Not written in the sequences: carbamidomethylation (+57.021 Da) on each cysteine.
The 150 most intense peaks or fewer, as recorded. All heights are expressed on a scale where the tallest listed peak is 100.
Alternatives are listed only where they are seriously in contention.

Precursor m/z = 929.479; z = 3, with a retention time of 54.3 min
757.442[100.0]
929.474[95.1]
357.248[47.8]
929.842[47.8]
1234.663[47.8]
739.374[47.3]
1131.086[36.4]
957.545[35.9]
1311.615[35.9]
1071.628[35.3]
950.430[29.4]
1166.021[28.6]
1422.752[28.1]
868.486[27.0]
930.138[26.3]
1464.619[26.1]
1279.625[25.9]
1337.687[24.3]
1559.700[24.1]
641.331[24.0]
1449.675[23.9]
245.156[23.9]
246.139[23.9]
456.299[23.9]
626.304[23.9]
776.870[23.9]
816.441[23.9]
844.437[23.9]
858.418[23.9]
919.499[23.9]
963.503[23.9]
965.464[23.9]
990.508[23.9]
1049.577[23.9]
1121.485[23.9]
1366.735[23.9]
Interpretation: IQFHNVKPECLDAYNSLTEAVLPK
Reliability: fairly confident, 90%
Mods: only the fixed ones
Chemical formula: C125H196N32O38S
Backbone bonds with an ion: 7 of 23
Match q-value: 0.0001
Source protein: Protein NipSnap homolog 1 (Nipsnap1, O55125)
Protein positions: 74-97
Residues whose order the peaks leave open: I1-H4, N5-V6, K7-A13, S16-L17, T18-V21, L22-K24
Fragment matches:
357.248	y3
757.442	y7
957.545	y9
1234.663	y11
1131.086	y20^2+
739.374	b6
776.870	b13^2+
858.418	b14^2+
950.430	b16-NH3^2+
929.474	precursor^3+

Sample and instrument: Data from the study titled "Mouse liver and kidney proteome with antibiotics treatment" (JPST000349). The sample analysed here came from Mus musculus. The protease used was trypsin. Spectrometer: TripleTOF 5600.